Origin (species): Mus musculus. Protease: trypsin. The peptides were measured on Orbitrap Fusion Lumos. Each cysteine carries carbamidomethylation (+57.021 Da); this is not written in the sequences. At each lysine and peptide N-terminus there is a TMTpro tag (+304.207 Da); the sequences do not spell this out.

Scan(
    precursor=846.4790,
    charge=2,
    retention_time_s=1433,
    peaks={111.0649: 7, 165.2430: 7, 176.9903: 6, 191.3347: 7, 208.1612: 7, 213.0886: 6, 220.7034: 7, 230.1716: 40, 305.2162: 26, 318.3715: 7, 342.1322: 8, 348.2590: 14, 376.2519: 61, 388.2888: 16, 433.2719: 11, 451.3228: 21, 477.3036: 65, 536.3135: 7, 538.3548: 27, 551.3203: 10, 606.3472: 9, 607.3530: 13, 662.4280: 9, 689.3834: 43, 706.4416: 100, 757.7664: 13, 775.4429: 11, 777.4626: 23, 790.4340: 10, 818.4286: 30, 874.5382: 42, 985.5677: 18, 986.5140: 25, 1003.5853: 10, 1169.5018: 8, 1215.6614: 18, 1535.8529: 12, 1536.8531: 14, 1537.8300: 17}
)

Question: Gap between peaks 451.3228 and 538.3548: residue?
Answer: A difference of 87.0320 is observed; it matches serine (S), residue mass 87.0320.

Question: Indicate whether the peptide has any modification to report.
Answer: The answer is no.

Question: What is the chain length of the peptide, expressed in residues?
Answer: Residue count: 11.

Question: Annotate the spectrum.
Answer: 706.4416 is y4 | 477.3036 is b2 | 376.2519 is b1 | 689.3834 is b4 | 874.5382 is y6 | 818.4286 is b5 | 538.3548 is y2 | 305.2162 is cleaved tag | 986.5140 is b7 | 451.3228 is y1 | 985.5677 is y7-H2O | 1215.6614 is y9 | 348.2590 is a1 | 790.4340 is a5 | 1003.5853 is y7 | 342.1322 is internal PDE | 213.0886 is internal PD

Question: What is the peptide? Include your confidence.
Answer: ATPDEPAPASK, probability 99%

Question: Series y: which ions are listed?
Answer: y1, y2, y4, y6, y7 and y9.

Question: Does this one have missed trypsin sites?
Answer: No missed sites.